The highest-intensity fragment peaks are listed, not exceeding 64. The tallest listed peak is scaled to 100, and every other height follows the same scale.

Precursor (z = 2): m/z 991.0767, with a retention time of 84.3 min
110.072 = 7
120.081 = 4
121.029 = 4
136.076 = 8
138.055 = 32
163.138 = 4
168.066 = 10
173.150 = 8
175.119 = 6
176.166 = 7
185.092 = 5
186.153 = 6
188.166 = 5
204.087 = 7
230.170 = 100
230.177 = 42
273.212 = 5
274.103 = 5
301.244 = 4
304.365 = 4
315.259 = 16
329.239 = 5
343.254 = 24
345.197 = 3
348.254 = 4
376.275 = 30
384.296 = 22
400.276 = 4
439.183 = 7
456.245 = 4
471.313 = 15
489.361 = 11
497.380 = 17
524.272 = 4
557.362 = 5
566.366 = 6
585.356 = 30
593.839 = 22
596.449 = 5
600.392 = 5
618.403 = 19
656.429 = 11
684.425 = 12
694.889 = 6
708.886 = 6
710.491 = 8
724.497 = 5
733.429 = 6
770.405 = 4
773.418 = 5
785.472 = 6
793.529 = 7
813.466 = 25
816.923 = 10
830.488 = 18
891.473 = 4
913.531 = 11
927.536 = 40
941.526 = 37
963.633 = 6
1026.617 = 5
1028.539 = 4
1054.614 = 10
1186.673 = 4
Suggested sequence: (tmt)-LQNVEQLPPDEIK(tmt)
P(correct): 0.99
Competing matches: none
Elemental formula: C83[13C]8H151N19[15N]2O27
Monoisotopic mass: 1980.1297 Da
Precursor mass error: +4.6 ppm
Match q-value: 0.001
Measured neutral mass: 1980.139 Da
Fragment ions: whole tag at 230.170; a1 at 315.259; b1 at 343.254; y1 at 376.275; internal PPDE at 439.183; b2 at 471.313; y2 at 489.361; a3 at 557.362; b3 at 585.356; y3-H2O at 600.392; y3 at 618.403; a4 at 656.429; b4 at 684.425; y4 at 733.429; a5 at 785.472; b5 at 813.466; y5 at 830.488; a6 at 913.531; y6 at 927.536; b6 at 941.526; a7 at 1026.617; b7 at 1054.614

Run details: This one is from Homo sapiens. Sample details: run type: fraction series; material: cells; fraction: 3. Enzyme used for proteolysis: trypsin. Fragment spectra were generated by HCD and measured on Q Exactive HF.